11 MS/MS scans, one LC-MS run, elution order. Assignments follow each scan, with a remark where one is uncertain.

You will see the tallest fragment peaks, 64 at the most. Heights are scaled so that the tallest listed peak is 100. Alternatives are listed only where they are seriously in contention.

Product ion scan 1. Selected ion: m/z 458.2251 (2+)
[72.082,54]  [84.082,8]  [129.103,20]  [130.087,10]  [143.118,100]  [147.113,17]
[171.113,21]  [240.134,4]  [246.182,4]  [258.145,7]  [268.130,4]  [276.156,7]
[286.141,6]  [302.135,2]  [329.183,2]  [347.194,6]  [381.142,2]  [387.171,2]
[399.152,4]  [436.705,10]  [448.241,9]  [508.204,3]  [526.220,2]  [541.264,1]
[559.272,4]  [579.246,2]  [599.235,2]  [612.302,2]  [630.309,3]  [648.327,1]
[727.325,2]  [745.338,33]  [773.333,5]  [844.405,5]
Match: AVDAE(-h2o)TAEK - 85%
Theoretical neutral mass: 914.4345 Da; Error: +1.2 ppm; Matched intensity: 90%; Measured neutral mass: 914.436 Da
What each peak is:
- 147.113: y1
- 276.156: y2
- 347.194: y3
- 448.241: y4
- 559.272: y5
- 630.309: y6
- 745.338: y7
- 844.405: y8
- 171.113: b2
- 286.141: b3
- 129.103: y1-H2O
- 130.087: y1-NH3
- 329.183: y3-H2O
- 541.264: y5-H2O
- 612.302: y6-H2O
- 727.325: y7-H2O
- 268.130: b3-H2O
- 143.118: a2
- 258.145: a3
- 302.135: TAE internal
- 399.152: DAE(-h2o)T internal
- 72.082: immonium V
- 84.082: immonium K-NH3

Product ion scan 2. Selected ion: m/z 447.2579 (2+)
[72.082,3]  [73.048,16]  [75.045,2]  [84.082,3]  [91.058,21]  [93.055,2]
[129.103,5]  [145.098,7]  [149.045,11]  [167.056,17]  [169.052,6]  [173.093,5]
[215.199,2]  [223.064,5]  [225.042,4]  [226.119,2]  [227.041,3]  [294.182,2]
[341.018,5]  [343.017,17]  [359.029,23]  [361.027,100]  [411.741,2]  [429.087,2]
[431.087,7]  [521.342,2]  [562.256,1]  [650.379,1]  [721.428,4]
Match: ATAEKVFK - 90%
Theoretical neutral mass: 892.5018 Da; Error: -0.6 ppm; Matched intensity: 12%; Measured neutral mass: 892.501 Da
What each peak is:
- 294.182: y2
- 521.342: y4
- 721.428: y6
- 411.741: y7 2+
- 173.093: b2
- 129.103: y1-H2O
- 226.119: b3-H2O
- 145.098: a2
- 72.082: immonium V
- 84.082: immonium K-NH3

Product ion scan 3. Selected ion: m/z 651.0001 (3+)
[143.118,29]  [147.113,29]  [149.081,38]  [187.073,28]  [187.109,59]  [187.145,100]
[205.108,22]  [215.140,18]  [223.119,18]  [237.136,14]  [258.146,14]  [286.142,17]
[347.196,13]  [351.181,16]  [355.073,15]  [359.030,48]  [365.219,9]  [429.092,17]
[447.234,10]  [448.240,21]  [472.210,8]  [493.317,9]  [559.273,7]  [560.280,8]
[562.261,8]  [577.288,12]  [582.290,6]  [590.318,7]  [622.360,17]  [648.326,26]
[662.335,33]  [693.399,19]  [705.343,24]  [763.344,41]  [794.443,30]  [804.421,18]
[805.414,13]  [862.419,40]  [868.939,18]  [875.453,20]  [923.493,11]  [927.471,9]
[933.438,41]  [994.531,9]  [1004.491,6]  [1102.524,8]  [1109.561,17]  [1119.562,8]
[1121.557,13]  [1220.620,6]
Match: TLKGETTTK(cm)AVDAETAEK - 70%
Measured neutral mass: 1949.978 Da
What each peak is:
- 147.113: y1
- 347.196: y3
- 448.240: y4
- 577.288: y5
- 648.326: y6
- 763.344: y7
- 862.419: y8
- 1119.562: y10
- 560.280: y10 2+
- 1220.620: y11
- 868.939: y16 2+
- 215.140: b2
- 258.146: y2-H2O
- 559.273: y5-H2O
- 1102.524: y10-NH3
- 187.145: a2
- 286.142: AVD internal

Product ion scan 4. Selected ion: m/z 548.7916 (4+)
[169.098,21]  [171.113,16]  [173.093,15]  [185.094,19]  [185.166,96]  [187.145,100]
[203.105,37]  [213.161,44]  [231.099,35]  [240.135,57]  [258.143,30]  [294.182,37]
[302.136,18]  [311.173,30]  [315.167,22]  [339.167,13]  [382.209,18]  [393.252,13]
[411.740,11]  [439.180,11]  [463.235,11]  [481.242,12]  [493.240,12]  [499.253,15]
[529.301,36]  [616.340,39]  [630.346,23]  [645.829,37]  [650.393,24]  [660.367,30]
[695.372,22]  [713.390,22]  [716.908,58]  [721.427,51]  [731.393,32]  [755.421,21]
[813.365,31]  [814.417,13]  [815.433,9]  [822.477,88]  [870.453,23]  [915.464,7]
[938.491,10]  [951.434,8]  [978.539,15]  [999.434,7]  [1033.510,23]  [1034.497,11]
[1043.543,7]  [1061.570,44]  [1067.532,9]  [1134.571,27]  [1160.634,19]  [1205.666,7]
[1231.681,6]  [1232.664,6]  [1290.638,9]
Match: TLKGETTTEAVD(-h2o)AATAEKVFK - 85%
Theoretical neutral mass: 2191.1372 Da; Error: +0.0 ppm; Matched intensity: 43%; Measured neutral mass: 2191.137 Da
What each peak is:
- 294.182: y2
- 393.252: y3
- 650.393: y5
- 721.427: y6
- 822.477: y7
- 411.740: y7 2+
- 1061.570: y10
- 1160.634: y11
- 1231.681: y12
- 616.340: y12 2+
- 463.235: y18 4+
- 529.301: b5
- 630.346: b6
- 731.393: b7
- 481.242: b9 2+
- 1043.543: y10-H2O
- 713.390: b7-H2O
- 187.145: a2
- 302.136: TEA internal
- 315.167: KGE internal
- 339.167: AVD(-h2o)A internal

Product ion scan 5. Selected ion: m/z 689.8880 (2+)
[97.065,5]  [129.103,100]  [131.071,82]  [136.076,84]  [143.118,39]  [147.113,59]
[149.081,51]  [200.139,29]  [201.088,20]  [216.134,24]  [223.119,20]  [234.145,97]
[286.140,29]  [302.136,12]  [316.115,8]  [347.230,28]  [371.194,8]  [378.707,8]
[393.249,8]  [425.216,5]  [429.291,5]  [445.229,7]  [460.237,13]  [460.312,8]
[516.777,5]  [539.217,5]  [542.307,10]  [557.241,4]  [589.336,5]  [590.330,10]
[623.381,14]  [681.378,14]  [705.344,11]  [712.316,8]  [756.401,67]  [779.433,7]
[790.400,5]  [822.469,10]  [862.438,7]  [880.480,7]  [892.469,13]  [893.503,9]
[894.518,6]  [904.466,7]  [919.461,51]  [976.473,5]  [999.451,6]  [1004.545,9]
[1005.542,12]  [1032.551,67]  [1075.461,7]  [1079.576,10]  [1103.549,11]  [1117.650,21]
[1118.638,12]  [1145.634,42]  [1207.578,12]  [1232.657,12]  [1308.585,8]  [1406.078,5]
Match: TAS(-h2o)RSFLSSLLSK - 10% / TASRS(-h2o)FLSSLLSK - 10% / T(-h2o)ASRSFLSSLLSK - 5% / TASRSFLS(-h2o)SLLSK - 5%
Measured neutral mass: 1377.761 Da
What each peak is for the leading candidate:
- 147.113: y1
- 234.145: y2
- 347.230: y3
- 460.312: y4
- 919.461: b9
- 460.237: b9 2+
- 1032.551: b10
- 516.777: b10 2+
- 1145.634: b11
- 1232.657: b12
- 129.103: y1-H2O
- 216.134: y2-H2O
- 681.378: precursor-NH3 2+

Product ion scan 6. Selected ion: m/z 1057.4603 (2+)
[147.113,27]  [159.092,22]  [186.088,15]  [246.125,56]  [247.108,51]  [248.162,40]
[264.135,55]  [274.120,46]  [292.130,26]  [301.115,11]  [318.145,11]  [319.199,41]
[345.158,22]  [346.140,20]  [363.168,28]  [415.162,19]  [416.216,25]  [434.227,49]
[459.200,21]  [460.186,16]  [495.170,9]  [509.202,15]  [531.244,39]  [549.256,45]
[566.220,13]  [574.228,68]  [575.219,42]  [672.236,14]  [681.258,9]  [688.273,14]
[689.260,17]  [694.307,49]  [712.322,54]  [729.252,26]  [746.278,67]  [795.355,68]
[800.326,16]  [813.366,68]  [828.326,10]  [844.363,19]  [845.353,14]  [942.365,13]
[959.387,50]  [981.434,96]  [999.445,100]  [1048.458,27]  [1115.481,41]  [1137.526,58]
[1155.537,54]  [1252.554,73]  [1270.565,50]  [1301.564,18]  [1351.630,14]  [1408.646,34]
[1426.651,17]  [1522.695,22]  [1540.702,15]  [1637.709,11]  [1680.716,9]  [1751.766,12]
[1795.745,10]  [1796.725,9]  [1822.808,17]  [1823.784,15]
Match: QYANDNGVD(-h2o)GVWTYDDATK - 75% / QYANDNGVDGVWTYD(-h2o)DATK - 5%
Measured neutral mass: 2112.906 Da
What each peak is for the leading candidate:
- 147.113: y1
- 248.162: y2
- 319.199: y3
- 434.227: y4
- 549.256: y5
- 712.322: y6
- 813.366: y7
- 999.445: y8
- 1155.537: y10
- 1252.554: y11
- 1351.630: y12
- 1408.646: y13
- 1522.695: y14
- 1637.709: y15
- 1751.766: y16
- 1822.808: y17
- 292.130: b2
- 363.168: b3
- 959.387: b9
- 1115.481: b11
- 1301.564: b12
- 1680.716: b15
- 1795.745: b16
- 416.216: y4-H2O
- 531.244: y5-H2O
- 694.307: y6-H2O
- 795.355: y7-H2O
- 981.434: y8-H2O
- 1137.526: y10-H2O
- 274.120: b2-H2O
- 345.158: b3-H2O
- 346.140: b3-NH3
- 459.200: b4-H2O
- 460.186: b4-NH3
- 574.228: b5-H2O
- 575.219: b5-NH3
- 688.273: b6-H2O
- 689.260: b6-NH3
- 746.278: b7-NH3
- 844.363: b8-H2O
- 845.353: b8-NH3
- 942.365: b9-NH3
- 264.135: a2
- 1048.458: precursor-H2O 2+
- 186.088: AN internal
- 301.115: AND internal
- 415.162: ANDN internal
- 159.092: immonium W

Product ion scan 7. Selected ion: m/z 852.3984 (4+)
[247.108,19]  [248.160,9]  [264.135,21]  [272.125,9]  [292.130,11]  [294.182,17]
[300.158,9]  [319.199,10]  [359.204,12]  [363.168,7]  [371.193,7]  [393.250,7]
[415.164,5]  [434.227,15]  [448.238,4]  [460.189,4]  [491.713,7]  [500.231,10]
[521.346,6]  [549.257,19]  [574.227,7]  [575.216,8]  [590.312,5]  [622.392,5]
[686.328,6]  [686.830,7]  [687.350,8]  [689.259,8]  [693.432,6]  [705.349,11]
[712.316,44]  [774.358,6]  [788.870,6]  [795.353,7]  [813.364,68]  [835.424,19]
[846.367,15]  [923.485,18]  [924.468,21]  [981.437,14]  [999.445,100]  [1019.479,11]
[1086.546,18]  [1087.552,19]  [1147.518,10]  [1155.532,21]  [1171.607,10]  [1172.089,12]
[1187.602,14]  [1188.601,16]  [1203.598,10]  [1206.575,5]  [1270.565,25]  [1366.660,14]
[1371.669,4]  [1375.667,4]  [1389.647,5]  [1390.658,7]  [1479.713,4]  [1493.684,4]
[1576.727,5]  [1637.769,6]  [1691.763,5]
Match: no peptide assigned
Measured neutral mass: 3405.564 Da

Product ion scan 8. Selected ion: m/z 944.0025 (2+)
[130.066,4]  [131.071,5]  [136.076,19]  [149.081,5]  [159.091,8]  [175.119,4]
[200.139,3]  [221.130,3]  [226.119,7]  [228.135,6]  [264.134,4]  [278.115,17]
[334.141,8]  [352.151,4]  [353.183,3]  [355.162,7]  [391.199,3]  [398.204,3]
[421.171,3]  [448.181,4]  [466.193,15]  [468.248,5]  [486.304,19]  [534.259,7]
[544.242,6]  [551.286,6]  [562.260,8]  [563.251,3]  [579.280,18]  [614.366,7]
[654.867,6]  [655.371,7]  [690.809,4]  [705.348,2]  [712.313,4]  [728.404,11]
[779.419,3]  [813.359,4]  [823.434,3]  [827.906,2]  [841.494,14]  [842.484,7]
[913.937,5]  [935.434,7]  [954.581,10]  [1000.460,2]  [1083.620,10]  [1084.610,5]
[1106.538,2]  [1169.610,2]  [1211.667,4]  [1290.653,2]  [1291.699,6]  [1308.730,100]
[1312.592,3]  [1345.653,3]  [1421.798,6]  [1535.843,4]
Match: STYNLPQEIINQPITR - 99%
Theoretical neutral mass: 1885.9898 Da; Error: +0.4 ppm; Matched intensity: 75%; Measured neutral mass: 1885.990 Da
What each peak is:
- 175.119: y1
- 486.304: y4
- 614.366: y5
- 728.404: y6
- 841.494: y7
- 954.581: y8
- 1083.620: y9
- 1211.667: y10
- 1308.730: y11
- 654.867: y11 2+
- 1421.798: y12
- 1535.843: y13
- 352.151: b3
- 466.193: b4
- 579.280: b5
- 1291.699: y11-NH3
- 334.141: b3-H2O
- 448.181: b4-H2O
- 562.260: b5-NH3
- 551.286: a5
- 200.139: NL-CO internal
- 226.119: PQ internal
- 228.135: NL internal
- 278.115: YN internal
- 355.162: PQE internal
- 391.199: YNL internal
- 468.248: LPQE internal
- 136.076: immonium Y
- 655.371: y11 2+ iso1

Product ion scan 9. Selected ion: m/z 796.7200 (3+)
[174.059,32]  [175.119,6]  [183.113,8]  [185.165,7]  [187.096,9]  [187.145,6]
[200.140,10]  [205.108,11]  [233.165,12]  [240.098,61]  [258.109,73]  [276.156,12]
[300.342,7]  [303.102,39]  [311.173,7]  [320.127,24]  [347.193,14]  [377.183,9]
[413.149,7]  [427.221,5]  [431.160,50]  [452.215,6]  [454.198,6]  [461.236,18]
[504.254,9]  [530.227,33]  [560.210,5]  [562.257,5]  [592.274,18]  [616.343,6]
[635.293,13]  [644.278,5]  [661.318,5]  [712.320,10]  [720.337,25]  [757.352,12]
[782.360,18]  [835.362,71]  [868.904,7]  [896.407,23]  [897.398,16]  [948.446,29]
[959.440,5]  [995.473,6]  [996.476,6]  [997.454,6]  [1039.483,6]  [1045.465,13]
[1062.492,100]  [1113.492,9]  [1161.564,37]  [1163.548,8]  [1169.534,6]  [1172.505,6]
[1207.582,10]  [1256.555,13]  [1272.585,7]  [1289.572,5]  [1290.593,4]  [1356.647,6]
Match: FLQNINNTSVSSSVNFMNTNR isolated at M+1 - 90%
Theoretical neutral mass: 2386.1336 Da; Matched intensity: 13%; Measured neutral mass: 2387.138 Da (M+1 peak)
What each peak is:
- 175.119: y1
- 504.254: y4
- 635.293: y5
- 782.360: y6
- 896.407: y7
- 995.473: y8
- 1169.534: y10
- 1256.555: y11
- 616.343: b5
- 187.096: y3-NH3 2+
- 233.165: a2
- 996.476: y8 iso1

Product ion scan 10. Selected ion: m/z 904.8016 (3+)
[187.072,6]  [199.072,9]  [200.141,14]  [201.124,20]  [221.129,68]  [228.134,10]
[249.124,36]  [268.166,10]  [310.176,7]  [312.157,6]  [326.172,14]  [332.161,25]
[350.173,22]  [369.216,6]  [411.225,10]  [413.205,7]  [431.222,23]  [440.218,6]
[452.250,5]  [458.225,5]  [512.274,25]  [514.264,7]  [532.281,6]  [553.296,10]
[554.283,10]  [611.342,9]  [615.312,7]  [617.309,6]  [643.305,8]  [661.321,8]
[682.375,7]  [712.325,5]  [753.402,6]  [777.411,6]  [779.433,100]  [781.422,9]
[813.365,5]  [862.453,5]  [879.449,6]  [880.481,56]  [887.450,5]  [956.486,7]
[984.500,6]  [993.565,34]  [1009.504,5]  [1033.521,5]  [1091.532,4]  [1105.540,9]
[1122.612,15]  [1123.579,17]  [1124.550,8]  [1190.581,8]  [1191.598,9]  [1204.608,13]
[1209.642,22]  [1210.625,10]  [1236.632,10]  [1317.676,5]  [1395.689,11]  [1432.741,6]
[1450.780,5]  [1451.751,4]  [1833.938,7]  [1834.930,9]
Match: TFTVTEK(lac)PEVIDASELTPAVTTYK - 75%
Measured neutral mass: 2711.383 Da
What each peak is:
- 310.176: y2
- 411.225: y3
- 512.274: y4
- 611.342: y5
- 682.375: y6
- 779.433: y7
- 880.481: y8
- 993.565: y9
- 1122.612: y10
- 1209.642: y11
- 1395.689: y13
- 1833.938: y17
- 249.124: b2
- 350.173: b3
- 879.449: b7
- 1105.540: b9
- 1204.608: b10
- 1432.741: b12
- 553.296: y10-NH3 2+
- 1123.579: y20-H2O 2+
- 332.161: b3-H2O
- 532.281: b5-H2O
- 661.321: b6-H2O
- 221.129: a2
- 187.072: DA internal
- 201.124: TV internal
- 268.166: PAV internal
- 326.172: PEV internal
- 369.216: TPAV internal
- 554.283: PEVID internal
- 1834.930: y17 iso1

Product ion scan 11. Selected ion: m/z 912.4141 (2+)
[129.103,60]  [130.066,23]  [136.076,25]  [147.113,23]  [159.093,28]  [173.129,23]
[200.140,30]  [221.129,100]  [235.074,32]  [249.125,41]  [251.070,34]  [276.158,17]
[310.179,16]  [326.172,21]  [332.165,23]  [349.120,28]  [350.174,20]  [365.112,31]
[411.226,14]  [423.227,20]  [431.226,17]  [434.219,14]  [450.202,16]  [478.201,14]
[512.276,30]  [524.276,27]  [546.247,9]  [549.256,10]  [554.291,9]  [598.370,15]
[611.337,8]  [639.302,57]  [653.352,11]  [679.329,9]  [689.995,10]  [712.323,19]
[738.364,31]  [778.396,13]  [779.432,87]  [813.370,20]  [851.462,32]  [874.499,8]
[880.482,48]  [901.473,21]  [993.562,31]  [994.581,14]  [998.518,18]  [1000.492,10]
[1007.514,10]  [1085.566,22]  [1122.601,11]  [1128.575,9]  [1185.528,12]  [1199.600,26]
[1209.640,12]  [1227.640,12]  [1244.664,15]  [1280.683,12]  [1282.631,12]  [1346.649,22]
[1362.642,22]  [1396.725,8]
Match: SM(diox)NIM(ox)NSFLVDTFEK - 85%
Theoretical neutral mass: 1822.8117 Da; Error: +1.0 ppm; Matched intensity: 36%; Measured neutral mass: 1822.814 Da
What each peak is:
- 147.113: y1
- 276.158: y2
- 423.227: y3
- 524.276: y4
- 639.302: y5
- 738.364: y6
- 851.462: y7
- 998.518: y8
- 1085.566: y9
- 1199.600: y10
- 1346.649: y11
- 251.070: b2
- 365.112: b3
- 478.201: b4
- 1185.528: b10
- 129.103: y1-H2O
- 1282.631: y11-CH4SO
- 778.396: y13-H2O 2+
- 450.202: a4
- 349.120: M(ox)NS internal

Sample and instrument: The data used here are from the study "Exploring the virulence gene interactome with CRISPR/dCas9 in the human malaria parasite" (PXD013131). The analysed material came from Plasmodium falciparum 3D7. Proteolytic enzyme: trypsin. The peptide ions were fragmented by HCD; the mass spectrometer was Q Exactive HF-X.